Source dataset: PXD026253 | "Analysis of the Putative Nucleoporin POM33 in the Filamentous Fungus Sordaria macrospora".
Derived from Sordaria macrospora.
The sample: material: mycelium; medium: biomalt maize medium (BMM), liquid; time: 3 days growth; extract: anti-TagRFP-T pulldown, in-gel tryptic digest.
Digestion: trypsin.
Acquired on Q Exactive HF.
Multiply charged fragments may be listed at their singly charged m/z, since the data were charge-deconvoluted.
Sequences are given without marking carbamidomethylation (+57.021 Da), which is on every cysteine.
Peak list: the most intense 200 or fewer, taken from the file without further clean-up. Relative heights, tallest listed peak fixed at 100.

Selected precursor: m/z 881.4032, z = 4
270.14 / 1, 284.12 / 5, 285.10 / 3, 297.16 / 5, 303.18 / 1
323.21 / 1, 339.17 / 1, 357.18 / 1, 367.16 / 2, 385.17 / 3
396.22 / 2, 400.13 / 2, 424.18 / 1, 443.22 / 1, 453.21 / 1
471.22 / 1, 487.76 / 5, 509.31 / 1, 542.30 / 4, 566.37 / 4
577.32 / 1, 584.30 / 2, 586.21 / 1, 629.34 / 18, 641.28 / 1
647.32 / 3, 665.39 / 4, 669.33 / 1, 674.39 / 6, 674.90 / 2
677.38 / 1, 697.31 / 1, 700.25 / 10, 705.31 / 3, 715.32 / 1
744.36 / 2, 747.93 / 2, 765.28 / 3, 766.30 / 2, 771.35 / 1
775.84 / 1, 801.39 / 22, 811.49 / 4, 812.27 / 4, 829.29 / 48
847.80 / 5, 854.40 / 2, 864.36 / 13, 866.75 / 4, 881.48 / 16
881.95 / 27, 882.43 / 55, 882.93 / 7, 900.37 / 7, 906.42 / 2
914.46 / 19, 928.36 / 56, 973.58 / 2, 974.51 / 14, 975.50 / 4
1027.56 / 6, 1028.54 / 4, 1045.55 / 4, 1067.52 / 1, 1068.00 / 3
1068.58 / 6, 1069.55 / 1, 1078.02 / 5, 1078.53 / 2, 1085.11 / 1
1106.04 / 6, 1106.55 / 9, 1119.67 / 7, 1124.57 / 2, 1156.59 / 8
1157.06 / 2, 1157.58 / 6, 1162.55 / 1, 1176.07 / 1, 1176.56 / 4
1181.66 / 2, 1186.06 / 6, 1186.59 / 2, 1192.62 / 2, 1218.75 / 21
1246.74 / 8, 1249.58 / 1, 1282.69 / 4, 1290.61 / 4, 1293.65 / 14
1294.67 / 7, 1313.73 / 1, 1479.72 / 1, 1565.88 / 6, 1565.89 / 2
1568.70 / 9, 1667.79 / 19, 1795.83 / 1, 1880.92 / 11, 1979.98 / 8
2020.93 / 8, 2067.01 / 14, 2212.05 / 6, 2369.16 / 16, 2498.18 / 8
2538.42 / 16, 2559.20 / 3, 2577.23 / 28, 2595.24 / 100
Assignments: 2595.24 -> y26+, 928.36 -> b7+, 829.29 -> b6+, 2577.23 -> y26-H2O+, 801.39 -> y9+, 1667.79 -> y16+, 914.46 -> y10+, 629.34 -> y7+, 2369.16 -> y24+, 2067.01 -> y20+, 1293.65 -> y13+, 864.36 -> b7-CH4SO+, 1880.92 -> y18+, 700.25 -> b5+, 1106.55 -> y22++ iso1, 1156.59 -> y12+, 2498.18 -> y25+, 1979.98 -> y19+, 900.37 -> a7+, 1106.04 -> y22++, 1027.56 -> y11+, 284.12 -> int. PEG, 812.27 -> b6-NH3+, 542.30 -> y6+, 1176.56 -> y24-NH3++, 647.32 -> y13++, 385.17 -> int. PEGT, 285.10 -> b2+, 744.36 -> y8+, 400.13 -> b3+, 1249.58 -> y25++, 1176.07 -> y24-H2O++, 1479.72 -> y14+, 303.18 -> y3+, 586.21 -> b4+
Rank 1: HM[+15.9949]DWNEVPEGTGSSVNVSTWHEIIGDSPAAAGR (99%)
Calculated mass: 3521.5906 Da
Mass error: -2.0 ppm
Protein: AMP-dependent synthetase/ligase domain-containing protein (SMACR_03238, A0A8S8ZUA7)
Residues: 222-254
Order not shown by the fragments: H1-M2, G10-T11, G12-S13, N16-V17, S18-T19, P28-A30, A31-R33